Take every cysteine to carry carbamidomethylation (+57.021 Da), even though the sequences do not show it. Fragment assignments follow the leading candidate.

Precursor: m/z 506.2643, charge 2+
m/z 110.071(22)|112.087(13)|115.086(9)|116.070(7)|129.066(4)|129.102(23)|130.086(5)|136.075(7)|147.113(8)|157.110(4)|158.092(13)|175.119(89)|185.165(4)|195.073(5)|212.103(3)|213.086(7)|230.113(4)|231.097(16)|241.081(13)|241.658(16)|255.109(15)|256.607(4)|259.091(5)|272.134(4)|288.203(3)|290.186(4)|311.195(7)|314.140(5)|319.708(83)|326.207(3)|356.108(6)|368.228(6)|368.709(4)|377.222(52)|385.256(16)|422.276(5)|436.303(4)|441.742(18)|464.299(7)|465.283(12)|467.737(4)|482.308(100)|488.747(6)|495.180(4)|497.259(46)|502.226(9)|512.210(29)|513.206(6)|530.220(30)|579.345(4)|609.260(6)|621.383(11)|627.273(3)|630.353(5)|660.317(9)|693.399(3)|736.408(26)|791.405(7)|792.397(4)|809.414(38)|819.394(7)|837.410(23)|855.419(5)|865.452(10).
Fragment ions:
imm. R-NH3	112.087
y1-H2O	157.110
y1-NH3	158.092
y1	175.119
a2	231.097
b2-H2O	241.081
y4^2+	241.658
b4-H2O^2+	256.607
b2	259.091
internal-DR	272.134
y2	288.203
y5-NH3^2+	311.195
b5^2+	314.140
y5^2+	319.708
b3-H2O	356.108
y3-NH3	368.228
y6-NH3^2+	368.709
y6^2+	377.222
y3	385.256
y7^2+	441.742
y4-H2O	464.299
y4-NH3	465.283
y4	482.308
parent-H2O^2+	497.259
a4	502.226
b4-H2O	512.210
b4	530.220
b5-H2O	609.260
y5-NH3	621.383
b5	627.273
y6-NH3	736.408
a7	809.414
b7-H2O	819.394
b7	837.410
y7-NH3	865.452
Rank 1: EEDRPPLR
Confidence in the match: very strong, 99%
Mods: none; Molecular formula: C42H70N14O15; Monoisotopic mass: 1010.5145 Da; Precursor mass error: -0.5 ppm; Explained intensity: 79%; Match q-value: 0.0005; Protein match: Coatomer subunit beta (Copb1, Q9JIF7); Location: 536-543; Precursor neutral mass: 1010.514 Da

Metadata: Source species: Mus musculus. The proteins were cleaved with trypsin. Instrument used: Orbitrap Exploris 480. Fragmentation used: HCD.